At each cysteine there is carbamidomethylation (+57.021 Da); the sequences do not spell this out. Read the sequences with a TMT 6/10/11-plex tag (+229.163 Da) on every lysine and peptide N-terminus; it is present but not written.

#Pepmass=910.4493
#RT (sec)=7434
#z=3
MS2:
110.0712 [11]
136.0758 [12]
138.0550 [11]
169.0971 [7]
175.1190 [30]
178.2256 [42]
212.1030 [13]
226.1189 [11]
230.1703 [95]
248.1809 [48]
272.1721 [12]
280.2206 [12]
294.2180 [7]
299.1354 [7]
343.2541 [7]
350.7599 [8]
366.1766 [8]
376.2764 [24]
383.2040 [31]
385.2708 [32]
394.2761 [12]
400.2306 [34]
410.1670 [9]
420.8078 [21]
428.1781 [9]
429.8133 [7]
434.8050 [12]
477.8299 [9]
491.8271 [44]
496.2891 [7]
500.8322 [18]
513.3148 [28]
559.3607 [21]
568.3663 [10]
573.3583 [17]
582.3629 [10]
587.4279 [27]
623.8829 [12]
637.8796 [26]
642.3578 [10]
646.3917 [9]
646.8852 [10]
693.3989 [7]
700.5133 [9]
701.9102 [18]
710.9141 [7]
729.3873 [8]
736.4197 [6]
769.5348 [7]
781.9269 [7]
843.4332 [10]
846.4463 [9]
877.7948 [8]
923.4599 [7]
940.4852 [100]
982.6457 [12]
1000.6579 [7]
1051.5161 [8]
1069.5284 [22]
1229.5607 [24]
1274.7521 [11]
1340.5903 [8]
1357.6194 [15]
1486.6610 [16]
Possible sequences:
* KLS(ph)VNYEQCEPNSELPQR (confident)
Theoretical neutral mass: 2728.3297 Da; Mass error: -1.3 ppm; Share of listed intensity explained: 68%; From protein: Interferon-induced, double-stranded RNA-activated protein kinase (Eif2ak2, Q03963); Protein positions: 108-125; Precursor neutral mass: 2728.326 Da
Explained peaks: 175.1190 y1, 400.2306 y3, 513.3148 y4, 642.3578 y5, 729.3873 y6, 843.4332 y7, 940.4852 y8, 1069.5284 y9, 1229.5607 y10, 1357.6194 y11, 1486.6610 y12, 587.4279 b1, 294.2180 b1^2, 700.5133 b2, 350.7599 b2^2, 383.2040 y3-NH3, 496.2891 y4-NH3, 923.4599 y8-NH3, 1051.5161 y9-H2O, 1340.5903 y11-NH3, 769.5348 b3-H3PO4, 385.2708 b3-H3PO4^2, 434.8050 b4-H3PO4^2, 982.6457 b5-H3PO4, 491.8271 b5-H3PO4^2, 573.3583 b6-H3PO4^2, 1274.7521 b7-H3PO4, 637.8796 b7-H3PO4^2, 701.9102 b8-H3PO4^2, 781.9269 b9-H3PO4^2, 846.4463 b10-H3PO4^2, 877.7948 p-H3PO4^3, 212.1030 PN internal, 226.1189 PQ internal, 299.1354 PNS internal, 428.1781 EPNS internal, 136.0758 immonium Y, 230.1703 cleaved tag

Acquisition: Sample organism: Mus musculus. Sample conditions: strain: mouse embryonic fibroblasts; material: cells; medium: 25 mM glucose medium; extract: Fe-NTA phosphopeptide enrichment; mixed genotypes: IRE1 knockout and IRE1 knockout with IRE1-HA re-expression. The sample was digested using trypsin. These are HCD spectra acquired on Orbitrap Fusion Lumos.